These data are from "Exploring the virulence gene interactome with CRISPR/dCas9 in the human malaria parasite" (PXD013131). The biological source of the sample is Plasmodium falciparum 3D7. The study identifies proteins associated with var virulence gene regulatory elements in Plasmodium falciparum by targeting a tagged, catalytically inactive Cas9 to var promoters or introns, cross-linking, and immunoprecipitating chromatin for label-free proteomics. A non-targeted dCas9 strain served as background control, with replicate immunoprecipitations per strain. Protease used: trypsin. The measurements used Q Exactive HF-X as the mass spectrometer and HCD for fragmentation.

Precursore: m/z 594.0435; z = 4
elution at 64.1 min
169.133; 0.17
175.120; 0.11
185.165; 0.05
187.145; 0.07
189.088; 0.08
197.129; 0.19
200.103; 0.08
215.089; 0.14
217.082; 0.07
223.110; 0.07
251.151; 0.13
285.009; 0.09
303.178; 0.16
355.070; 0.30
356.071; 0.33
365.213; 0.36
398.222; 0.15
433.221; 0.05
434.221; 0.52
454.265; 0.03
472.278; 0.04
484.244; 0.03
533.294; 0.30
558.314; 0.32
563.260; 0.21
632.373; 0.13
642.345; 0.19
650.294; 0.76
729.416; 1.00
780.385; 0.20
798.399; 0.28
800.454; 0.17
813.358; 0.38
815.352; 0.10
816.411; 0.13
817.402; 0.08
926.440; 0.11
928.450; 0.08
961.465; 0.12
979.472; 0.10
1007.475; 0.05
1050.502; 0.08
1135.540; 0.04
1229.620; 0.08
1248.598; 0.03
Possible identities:
1. EFRDTTKEGAIAQLYSEMAGR (99%)
Modifications: none; Molecular formula: C101H161N29O35S; Calculated mass: 2372.1431 Da; Error: +0.8 ppm; Bonds covered: 10 of 20; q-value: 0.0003; Source protein: 60S ribosomal protein L18a (PF3D7_1341200, Q8IDS6); Order not fixed by the main ion series: E1-R3, D4-E8, G9-A10, I11-Q13, A19-G20
Annotated peaks:
* 650.294 = y6+
* 434.221 = y4+
* 813.358 = y7+
* 563.260 = y5+
* 303.178 = y3+
* 961.465 = b17-H2O++
* 175.120 = y1+
* 926.440 = y8+
* 433.221 = b3+
* 1007.475 = b8+
* 1135.540 = b10+
Further peaks fit a co-eluting peptide: IHFMLSSYAPVVSAEK [z=3] - b2+ 251.151, b3+ 398.222, y5+ 533.294, b5+ 642.345, y7+ 729.416, y8+ 800.454, b7+ 816.411, b8+ 979.472